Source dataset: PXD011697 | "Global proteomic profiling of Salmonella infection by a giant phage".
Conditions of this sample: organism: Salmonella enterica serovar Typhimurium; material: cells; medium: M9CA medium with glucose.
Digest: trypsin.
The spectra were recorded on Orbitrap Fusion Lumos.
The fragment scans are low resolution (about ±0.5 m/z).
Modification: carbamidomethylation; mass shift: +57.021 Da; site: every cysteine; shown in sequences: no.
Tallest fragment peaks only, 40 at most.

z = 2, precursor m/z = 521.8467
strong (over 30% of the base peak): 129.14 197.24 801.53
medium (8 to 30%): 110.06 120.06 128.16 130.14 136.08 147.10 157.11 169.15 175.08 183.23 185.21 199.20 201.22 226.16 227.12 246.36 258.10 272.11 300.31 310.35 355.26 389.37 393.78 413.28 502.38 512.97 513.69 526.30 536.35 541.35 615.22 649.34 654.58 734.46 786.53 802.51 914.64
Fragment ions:
y1-H2O: 129.14
y1: 147.10
y3: 389.37
y4: 502.38
parent-H2O^2: 512.97
b5: 541.35
b6: 654.58
y7: 801.53
y7 isotope: 802.51
y8: 914.64
Possible peptides: {"KISVLLLEK": "likely, 80%", "KISVILLEK": "unlikely, 20%"}
Observed mass: 1041.679 Da